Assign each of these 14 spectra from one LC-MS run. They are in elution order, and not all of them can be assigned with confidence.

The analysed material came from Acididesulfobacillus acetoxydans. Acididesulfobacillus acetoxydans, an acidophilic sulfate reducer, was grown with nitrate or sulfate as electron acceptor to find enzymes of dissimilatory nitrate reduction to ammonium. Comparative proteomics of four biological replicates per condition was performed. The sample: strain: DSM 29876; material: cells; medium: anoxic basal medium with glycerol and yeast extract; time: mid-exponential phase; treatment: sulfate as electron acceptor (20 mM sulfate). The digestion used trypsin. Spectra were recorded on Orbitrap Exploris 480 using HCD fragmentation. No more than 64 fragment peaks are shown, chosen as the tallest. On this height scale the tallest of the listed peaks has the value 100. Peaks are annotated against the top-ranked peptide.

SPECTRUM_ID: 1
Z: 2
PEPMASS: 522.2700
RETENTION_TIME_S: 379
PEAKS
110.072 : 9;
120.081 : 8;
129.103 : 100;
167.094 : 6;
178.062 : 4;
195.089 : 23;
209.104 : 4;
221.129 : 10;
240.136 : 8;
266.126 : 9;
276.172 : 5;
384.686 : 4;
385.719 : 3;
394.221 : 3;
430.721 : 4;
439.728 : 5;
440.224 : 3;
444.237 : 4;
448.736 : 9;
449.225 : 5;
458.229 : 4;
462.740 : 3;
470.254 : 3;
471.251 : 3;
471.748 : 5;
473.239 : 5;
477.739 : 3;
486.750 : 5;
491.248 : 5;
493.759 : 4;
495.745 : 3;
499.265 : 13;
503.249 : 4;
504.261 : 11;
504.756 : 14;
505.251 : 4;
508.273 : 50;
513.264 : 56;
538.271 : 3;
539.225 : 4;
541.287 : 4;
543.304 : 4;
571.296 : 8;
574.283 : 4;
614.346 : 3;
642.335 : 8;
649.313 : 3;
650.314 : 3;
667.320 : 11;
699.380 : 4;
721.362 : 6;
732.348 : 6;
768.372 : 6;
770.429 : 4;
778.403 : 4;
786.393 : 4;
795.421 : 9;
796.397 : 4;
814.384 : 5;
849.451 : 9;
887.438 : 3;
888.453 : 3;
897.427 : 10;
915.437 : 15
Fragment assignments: no assignments
Assignment: no reliable match

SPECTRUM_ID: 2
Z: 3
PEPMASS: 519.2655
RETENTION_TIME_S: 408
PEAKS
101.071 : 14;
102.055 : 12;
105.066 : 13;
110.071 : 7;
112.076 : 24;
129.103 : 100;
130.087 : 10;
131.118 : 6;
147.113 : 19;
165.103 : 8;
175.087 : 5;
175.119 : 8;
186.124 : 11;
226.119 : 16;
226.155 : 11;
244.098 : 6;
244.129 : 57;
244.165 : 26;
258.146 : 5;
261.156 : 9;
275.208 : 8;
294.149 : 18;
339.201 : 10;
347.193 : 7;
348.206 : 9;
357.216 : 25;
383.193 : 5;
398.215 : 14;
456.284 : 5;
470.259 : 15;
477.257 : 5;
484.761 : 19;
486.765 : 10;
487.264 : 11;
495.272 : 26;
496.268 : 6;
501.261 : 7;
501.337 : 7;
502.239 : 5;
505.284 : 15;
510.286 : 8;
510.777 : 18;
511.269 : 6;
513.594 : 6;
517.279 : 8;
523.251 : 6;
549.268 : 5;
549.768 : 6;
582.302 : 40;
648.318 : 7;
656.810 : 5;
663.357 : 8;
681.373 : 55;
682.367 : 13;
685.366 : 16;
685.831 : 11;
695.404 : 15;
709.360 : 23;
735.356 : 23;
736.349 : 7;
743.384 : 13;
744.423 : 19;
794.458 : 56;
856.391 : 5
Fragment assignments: 147.113 y1, 244.165 y2, 470.259 y4, 695.404 y6, 348.206 y6++, 685.831 y11++, 186.124 b2, 656.810 b11++, 129.103 y1-H2O, 130.087 y1-NH3, 226.155 y2-H2O, 339.201 y6-H2O++, 101.071 imm(Q), 102.055 imm(E)
Assignment: GKDQTW[+15.9949]EPKPEPK
Reliability: doubtful

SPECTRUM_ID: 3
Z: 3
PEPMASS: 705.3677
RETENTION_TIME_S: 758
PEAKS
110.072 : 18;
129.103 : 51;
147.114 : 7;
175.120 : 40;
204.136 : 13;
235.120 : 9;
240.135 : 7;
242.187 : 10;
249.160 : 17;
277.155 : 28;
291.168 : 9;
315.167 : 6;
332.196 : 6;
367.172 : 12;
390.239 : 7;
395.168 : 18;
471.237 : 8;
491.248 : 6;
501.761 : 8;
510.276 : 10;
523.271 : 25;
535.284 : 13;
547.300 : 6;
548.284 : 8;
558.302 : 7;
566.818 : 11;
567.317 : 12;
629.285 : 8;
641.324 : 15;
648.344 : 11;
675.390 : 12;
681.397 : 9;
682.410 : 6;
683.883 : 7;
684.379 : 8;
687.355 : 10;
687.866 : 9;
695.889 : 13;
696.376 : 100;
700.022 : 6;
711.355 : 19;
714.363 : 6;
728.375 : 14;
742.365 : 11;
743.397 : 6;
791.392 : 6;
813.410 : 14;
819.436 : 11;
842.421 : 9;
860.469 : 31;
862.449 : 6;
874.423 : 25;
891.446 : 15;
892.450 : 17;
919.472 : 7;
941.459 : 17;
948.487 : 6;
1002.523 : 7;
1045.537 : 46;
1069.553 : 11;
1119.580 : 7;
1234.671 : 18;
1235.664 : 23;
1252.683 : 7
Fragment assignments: 147.114 y1, 204.136 y2, 332.196 y3, 819.436 y7, 948.487 y8, 1045.537 y9, 523.271 y9++, 743.397 y13++, 860.469 y15++, 395.168 b4, 629.285 b6, 742.365 b7, 813.410 b8, 941.459 b9, 471.237 b9++, 1069.553 b10, 535.284 b10++, 648.344 b12++, 842.421 b15++, 129.103 y1-H2O, 315.167 y3-NH3, 367.172 a4, 547.300 int PHLAQ, 110.072 imm(H)
Assignment: GAEHPHLAQKPEVW[+31.9898]AVQGK
Reliability: fairly confident
Precursor error: +5.1 ppm | Source protein: Large ribosomal subunit protein uL13 (rplM, A0A8S0XVB5)

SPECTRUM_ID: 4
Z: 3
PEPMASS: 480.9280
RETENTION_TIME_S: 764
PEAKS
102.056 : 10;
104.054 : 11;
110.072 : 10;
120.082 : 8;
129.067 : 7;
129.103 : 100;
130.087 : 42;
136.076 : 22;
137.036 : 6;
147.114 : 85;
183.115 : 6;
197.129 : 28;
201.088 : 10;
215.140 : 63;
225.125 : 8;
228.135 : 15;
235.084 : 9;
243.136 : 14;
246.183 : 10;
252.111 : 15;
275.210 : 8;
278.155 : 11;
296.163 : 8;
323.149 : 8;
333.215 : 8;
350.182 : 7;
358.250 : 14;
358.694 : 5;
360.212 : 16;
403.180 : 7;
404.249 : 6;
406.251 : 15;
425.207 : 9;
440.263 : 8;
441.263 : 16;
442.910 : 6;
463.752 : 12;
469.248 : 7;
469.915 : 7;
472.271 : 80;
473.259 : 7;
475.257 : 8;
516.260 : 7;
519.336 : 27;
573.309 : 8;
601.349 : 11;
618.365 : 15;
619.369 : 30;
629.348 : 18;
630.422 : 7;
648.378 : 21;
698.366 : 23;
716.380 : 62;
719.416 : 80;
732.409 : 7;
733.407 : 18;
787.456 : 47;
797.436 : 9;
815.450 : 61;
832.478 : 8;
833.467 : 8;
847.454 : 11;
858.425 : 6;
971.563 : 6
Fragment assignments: 147.114 y1, 275.210 y2, 404.249 y3, 630.422 y5, 971.563 y8, 442.910 y11+++, 252.111 b2, 323.149 b3, 129.103 y1-H2O, 130.087 y1-NH3, 235.084 b2-NH3, 475.257 p-NH3+++, 102.056 imm(E), 110.072 imm(H), 120.082 imm(F)
Assignment: NHAFTSH[+15.9949]ILEKK
Reliability: leaning

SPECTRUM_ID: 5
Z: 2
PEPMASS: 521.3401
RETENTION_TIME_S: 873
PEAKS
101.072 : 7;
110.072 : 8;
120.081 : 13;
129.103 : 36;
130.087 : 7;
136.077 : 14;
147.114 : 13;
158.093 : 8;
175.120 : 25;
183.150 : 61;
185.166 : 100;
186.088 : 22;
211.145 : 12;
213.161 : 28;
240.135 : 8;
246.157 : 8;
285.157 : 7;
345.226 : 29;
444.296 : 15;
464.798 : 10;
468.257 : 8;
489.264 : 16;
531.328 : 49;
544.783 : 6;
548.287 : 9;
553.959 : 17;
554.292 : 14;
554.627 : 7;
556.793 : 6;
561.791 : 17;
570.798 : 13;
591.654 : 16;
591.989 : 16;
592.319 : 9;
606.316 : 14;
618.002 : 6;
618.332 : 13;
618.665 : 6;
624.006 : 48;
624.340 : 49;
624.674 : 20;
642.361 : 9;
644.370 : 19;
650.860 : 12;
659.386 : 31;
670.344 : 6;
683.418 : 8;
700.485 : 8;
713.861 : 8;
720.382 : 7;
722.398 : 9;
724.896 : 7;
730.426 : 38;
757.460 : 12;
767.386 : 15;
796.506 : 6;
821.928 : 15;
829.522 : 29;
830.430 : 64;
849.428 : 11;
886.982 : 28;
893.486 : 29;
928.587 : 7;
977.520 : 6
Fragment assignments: 147.114 y1, 700.485 y6, 829.522 y7, 928.587 y8, 464.798 y8++, 213.161 b2, 683.418 b6, 796.506 b7, 129.103 y1-H2O, 130.087 y1-NH3, 185.166 a2
Assignment: IVEKVNIVK
Reliability: fairly confident
Precursor error: +6.0 ppm | Source protein: Large ribosomal subunit protein uL24 (rplX, A0A8S0WEI2) | Peptide ends: one end was not made by the enzyme

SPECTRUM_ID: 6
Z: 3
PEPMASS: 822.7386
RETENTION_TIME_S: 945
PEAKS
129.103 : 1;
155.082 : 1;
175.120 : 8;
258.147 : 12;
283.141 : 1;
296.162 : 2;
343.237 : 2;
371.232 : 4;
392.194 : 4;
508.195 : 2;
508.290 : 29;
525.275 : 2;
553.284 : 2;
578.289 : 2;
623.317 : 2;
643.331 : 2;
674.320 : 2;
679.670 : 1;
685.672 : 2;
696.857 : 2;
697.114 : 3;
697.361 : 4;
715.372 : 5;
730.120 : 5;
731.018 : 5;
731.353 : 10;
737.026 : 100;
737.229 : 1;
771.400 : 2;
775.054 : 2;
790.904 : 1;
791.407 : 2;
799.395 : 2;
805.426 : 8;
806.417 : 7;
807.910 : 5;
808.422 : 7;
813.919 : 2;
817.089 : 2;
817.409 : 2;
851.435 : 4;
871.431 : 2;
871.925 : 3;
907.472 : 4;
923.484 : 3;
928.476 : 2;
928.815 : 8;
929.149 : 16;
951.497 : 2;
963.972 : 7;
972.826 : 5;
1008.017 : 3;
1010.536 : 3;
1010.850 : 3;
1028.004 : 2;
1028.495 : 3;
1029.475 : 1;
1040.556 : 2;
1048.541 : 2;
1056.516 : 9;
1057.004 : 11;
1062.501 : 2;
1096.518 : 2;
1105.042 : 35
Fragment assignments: 175.120 y1, 715.372 y15++, 807.910 y17++, 851.435 y18++, 963.972 y21++, 1028.004 y22++, 1056.516 y23++, 1105.042 y24++, 737.026 y24+++, 258.147 b3, 799.395 y17-NH3++, 871.431 y19-NH3++, 1096.518 y24-NH3++, 283.141 int PGQ
Assignment: SGIPGQN[-17.0265]AGSGQGSGGPGFTGRAPVNR
Reliability: doubtful
Alternatives: SGIPGQNAGSGQ[-17.0265]GSGGPGFTGRAPVNR [doubtful]
These differ only in where the modification sits.

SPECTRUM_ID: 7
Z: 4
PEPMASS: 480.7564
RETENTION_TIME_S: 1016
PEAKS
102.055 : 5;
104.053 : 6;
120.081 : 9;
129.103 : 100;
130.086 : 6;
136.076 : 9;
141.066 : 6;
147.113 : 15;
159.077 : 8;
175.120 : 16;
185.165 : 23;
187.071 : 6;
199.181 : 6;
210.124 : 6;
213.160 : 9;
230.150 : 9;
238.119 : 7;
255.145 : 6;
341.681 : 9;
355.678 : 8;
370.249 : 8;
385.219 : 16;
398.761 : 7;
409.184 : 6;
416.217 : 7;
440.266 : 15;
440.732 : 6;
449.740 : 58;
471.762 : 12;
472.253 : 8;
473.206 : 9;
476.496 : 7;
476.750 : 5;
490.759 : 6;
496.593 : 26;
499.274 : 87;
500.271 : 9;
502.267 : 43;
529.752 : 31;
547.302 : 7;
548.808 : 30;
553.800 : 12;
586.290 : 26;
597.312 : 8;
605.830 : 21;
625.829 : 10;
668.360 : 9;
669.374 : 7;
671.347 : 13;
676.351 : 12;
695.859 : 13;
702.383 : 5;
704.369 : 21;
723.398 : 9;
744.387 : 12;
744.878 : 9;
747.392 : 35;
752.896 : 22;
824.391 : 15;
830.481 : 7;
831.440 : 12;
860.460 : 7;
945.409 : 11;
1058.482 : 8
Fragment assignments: 175.120 y1, 385.219 y6++, 449.740 y7++, 499.274 y8++, 548.808 y9++, 605.830 y10++, 704.369 y13++, 752.896 y14++, 502.267 y14+++, 230.150 b2, 416.217 b4, 355.678 b8++, 824.391 b9, 440.732 y7-H2O++, 490.759 y8-NH3++, 597.312 y10-NH3++, 625.829 y11-NH3++, 695.859 y13-NH3++, 744.387 y14-NH3++, 476.496 p-NH3++++, 141.066 int GT[-18.0106], 159.077 int GE-CO, 187.071 int GE, 238.119 int PGT[-18.0106], 409.184 int PGT[-18.0106]GN, 102.055 imm(E), 104.053 imm(M), 476.750 p-NH3++++ isotope
Assignment: TKGEPGT[-18.0106]GNVVEAVRHMR
Reliability: fairly confident
Precursor error: +8.8 ppm | Source protein: Pyridoxal 5'-phosphate synthase subunit PdxS (pdxS, A0A8S0XAI0)

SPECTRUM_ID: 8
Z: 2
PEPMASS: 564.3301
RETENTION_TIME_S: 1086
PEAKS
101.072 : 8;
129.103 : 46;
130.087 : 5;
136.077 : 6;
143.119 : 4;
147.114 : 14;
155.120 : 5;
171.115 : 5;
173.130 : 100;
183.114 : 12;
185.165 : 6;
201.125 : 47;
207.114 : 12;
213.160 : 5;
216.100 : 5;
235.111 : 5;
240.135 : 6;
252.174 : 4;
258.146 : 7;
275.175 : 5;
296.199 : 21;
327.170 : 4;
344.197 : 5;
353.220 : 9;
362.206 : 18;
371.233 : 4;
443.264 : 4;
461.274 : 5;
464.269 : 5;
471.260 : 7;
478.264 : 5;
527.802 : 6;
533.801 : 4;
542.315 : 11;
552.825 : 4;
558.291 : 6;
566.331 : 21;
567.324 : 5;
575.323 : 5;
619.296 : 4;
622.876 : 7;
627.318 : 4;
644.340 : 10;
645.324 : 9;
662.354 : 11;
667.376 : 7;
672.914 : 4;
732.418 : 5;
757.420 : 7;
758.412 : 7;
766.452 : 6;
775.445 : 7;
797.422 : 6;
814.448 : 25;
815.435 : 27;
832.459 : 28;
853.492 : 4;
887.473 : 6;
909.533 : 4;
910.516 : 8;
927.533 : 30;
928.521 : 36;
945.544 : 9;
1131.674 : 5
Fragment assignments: 147.114 y1, 275.175 y2, 362.206 y3, 461.274 y4, 575.323 y5, 644.340 y6, 757.420 y7, 814.448 y8, 927.533 y9, 464.269 y9++, 201.125 b2, 371.233 b4, 667.376 b7, 766.452 b8, 853.492 b9, 129.103 y1-H2O, 130.087 y1-NH3, 258.146 y2-NH3, 344.197 y3-H2O, 443.264 y4-H2O, 558.291 y5-NH3, 627.318 y6-NH3, 797.422 y8-NH3, 909.533 y9-H2O, 910.516 y9-NH3, 183.114 b2-H2O, 296.199 b3-H2O, 353.220 b4-H2O, 173.130 a2, 143.119 int LG-CO, 171.115 int LG, 185.165 int VL-CO, 213.160 int VL, 216.100 int SQ, 240.135 int GLS[-18.0106], 101.072 imm(Q)
Assignment: TVLGLS[-18.0106]NVSQK
Reliability: doubtful

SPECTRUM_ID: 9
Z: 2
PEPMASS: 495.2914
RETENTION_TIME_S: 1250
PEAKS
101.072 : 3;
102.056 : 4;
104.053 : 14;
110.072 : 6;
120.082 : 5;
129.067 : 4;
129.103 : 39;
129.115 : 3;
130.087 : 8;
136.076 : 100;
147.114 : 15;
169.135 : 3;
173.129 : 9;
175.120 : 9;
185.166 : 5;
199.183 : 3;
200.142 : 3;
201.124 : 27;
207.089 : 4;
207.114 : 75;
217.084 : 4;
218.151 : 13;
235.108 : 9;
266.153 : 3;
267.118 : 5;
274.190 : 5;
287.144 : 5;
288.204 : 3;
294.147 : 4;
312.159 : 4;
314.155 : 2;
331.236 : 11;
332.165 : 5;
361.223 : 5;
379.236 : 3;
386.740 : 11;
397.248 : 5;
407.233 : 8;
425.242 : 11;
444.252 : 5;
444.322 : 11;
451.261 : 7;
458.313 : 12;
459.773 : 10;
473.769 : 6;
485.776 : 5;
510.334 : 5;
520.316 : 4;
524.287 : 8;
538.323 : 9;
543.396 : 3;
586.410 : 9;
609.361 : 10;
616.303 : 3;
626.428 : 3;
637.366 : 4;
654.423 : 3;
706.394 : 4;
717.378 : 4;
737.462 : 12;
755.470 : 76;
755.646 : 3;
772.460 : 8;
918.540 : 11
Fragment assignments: 147.114 y1, 218.151 y2, 331.236 y3, 444.322 y4, 543.396 y5, 626.428 y6, 755.470 y7, 918.540 y8, 459.773 y8++, 235.108 b2, 129.103 y1-H2O, 130.087 y1-NH3, 200.142 y2-H2O, 201.124 y2-NH3, 737.462 y7-H2O, 451.261 y8-NH3++, 207.114 a2, 294.147 int ET[-18.0106]V-H2O, 312.159 int ET[-18.0106]V, 425.242 int ET[-18.0106]VL, 102.056 imm(E), 136.076 imm(Y)
Assignment: AYET[-18.0106]VLLAK
Reliability: leaning
Alternatives: AYE[-18.0106]TVLLAK [doubtful]
These differ only in where the modification sits.
Source protein: Ferredoxin hydrogenase (DEACI_0833, A0A8S0WWC6)

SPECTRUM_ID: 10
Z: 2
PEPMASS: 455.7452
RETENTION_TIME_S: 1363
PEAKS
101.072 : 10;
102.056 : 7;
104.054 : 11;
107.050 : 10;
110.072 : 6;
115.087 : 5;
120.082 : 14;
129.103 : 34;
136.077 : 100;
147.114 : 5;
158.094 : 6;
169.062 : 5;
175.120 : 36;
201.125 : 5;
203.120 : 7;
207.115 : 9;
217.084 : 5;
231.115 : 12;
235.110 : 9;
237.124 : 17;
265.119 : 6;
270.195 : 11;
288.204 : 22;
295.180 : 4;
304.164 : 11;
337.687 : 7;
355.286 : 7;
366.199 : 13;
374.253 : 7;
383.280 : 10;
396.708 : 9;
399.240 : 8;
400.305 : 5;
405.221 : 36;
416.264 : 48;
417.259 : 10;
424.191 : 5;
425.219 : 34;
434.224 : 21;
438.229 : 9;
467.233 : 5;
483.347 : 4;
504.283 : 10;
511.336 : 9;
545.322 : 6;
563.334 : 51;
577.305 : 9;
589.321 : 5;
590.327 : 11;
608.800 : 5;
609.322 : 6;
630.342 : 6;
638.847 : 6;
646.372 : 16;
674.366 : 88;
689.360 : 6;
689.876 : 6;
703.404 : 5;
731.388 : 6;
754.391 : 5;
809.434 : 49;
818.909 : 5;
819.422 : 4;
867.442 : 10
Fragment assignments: 175.120 y1, 288.204 y2, 416.264 y3, 563.334 y4, 646.372 y5, 809.434 y6, 405.221 y6++, 265.119 b2, 158.094 y1-NH3, 270.195 y2-H2O, 399.240 y3-NH3, 545.322 y4-H2O, 396.708 y6-NH3++, 237.124 a2, 203.120 int T[-18.0106]F-CO, 231.115 int T[-18.0106]F, 101.072 imm(Q), 120.082 imm(F), 136.077 imm(Y)
Assignment: TYT[-18.0106]FQLR
Reliability: fairly confident
Precursor error: +5.5 ppm

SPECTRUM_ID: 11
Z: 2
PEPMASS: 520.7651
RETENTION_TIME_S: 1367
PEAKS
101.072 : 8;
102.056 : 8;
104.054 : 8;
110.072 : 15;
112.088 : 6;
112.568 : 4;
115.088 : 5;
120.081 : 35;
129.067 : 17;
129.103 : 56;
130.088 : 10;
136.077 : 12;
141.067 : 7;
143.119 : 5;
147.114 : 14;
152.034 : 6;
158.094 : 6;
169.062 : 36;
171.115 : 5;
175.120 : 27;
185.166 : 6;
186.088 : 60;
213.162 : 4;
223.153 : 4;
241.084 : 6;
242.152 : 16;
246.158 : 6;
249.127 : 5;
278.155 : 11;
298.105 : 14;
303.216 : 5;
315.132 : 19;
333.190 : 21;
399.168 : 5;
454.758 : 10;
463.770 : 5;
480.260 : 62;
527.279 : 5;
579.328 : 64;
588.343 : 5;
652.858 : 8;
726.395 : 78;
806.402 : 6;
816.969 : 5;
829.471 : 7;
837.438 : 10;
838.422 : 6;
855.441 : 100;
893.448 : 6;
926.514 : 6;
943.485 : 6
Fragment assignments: 175.120 y1, 246.158 y2, 333.190 y3, 480.260 y4, 579.328 y5, 726.395 y6, 855.441 y7, 186.088 b2, 315.132 b3, 837.438 y7-H2O, 838.422 y7-NH3, 169.062 b2-NH3, 298.105 b3-NH3, 158.094 a2, 101.072 imm(Q), 102.056 imm(E), 112.088 imm(R-NH3), 120.081 imm(F)
Assignment: GQEFVFSAR
Reliability: confident
Precursor error: +6.7 ppm | Source protein: CxxC-x17-CxxC domain protein (DEACI_1344, A0A8S0XBB4) | Peptide ends: one end was not made by the enzyme

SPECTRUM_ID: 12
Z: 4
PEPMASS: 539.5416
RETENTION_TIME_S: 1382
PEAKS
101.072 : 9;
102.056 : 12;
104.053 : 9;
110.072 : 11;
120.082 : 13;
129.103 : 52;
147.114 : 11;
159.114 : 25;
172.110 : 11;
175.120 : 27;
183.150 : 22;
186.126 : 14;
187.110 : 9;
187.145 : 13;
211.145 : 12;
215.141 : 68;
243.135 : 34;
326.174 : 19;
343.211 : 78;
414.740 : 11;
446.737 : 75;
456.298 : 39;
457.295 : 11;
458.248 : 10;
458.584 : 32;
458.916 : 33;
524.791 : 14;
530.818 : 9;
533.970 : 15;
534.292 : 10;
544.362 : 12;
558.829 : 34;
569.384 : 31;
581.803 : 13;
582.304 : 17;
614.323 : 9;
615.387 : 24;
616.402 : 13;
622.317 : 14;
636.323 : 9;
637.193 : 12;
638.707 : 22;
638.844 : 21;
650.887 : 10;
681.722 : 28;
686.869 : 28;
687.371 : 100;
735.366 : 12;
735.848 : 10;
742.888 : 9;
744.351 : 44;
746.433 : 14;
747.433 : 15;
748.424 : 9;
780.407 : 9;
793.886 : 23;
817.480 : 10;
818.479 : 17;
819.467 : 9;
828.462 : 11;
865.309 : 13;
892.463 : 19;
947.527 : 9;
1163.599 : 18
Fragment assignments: 175.120 y1, 343.211 y3, 172.110 y3++, 456.298 y4, 569.384 y5, 186.126 b2, 636.323 b11++, 744.351 b13++, 793.886 b14++, 735.848 b13-NH3++, 110.072 imm(H), 120.082 imm(F)
Assignment: GKAW[+15.9949]KFGHDIDTDVIIPAR
Reliability: doubtful

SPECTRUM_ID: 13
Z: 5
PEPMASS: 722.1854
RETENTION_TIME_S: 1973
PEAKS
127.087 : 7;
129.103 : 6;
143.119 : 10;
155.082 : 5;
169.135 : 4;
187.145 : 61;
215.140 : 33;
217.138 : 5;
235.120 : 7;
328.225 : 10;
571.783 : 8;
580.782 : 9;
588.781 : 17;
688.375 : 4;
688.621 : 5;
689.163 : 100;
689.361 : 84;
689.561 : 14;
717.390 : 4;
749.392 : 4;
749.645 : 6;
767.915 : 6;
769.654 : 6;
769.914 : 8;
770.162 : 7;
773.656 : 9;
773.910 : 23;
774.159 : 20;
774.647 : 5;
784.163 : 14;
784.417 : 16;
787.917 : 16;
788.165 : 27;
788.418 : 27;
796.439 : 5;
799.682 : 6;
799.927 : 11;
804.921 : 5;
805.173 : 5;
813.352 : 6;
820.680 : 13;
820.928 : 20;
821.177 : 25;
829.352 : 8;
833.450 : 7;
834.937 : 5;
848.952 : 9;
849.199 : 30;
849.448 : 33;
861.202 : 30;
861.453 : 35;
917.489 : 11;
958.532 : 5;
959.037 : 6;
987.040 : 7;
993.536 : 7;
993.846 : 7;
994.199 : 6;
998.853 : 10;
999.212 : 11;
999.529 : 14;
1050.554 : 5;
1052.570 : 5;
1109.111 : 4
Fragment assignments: 235.120 y3++, 829.352 y7, 588.781 y10++, 998.853 y28+++, 215.140 b2, 328.225 b3, 717.390 b16-H2O++, 187.145 a2
Assignment: TILMGPPGAGKGTQAAVLVDRFHIPHISTGDM[+15.9949]FR
Reliability: doubtful
Alternatives: MSKVKGTVDQFTLEIVGDSLIAIGEEMFHALAR picked at isotope +1 [doubtful]
The evidence is split between these peptides.

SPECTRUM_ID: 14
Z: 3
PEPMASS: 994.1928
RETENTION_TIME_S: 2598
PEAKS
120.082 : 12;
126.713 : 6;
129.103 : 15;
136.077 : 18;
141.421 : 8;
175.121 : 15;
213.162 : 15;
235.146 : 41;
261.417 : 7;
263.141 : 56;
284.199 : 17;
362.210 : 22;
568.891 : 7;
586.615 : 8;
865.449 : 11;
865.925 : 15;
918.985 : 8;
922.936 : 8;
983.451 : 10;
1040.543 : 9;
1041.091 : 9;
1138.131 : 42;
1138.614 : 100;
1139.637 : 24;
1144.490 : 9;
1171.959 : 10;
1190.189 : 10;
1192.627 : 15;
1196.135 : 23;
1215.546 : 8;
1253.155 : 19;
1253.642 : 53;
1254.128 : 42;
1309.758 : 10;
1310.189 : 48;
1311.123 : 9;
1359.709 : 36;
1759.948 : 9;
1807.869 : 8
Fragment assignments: 175.121 y1, 1040.543 y18++, 1138.614 y20++, 1196.135 y21++, 1253.642 y22++, 1310.189 y23++, 1359.709 y24++, 263.141 b2, 362.210 b3, 235.146 a2, 213.162 int VI, 120.082 imm(F), 136.077 imm(Y)
Assignment: VYVIDDPVLEN[+0.9840]FRTEPYAEAITGLVR
Reliability: tentative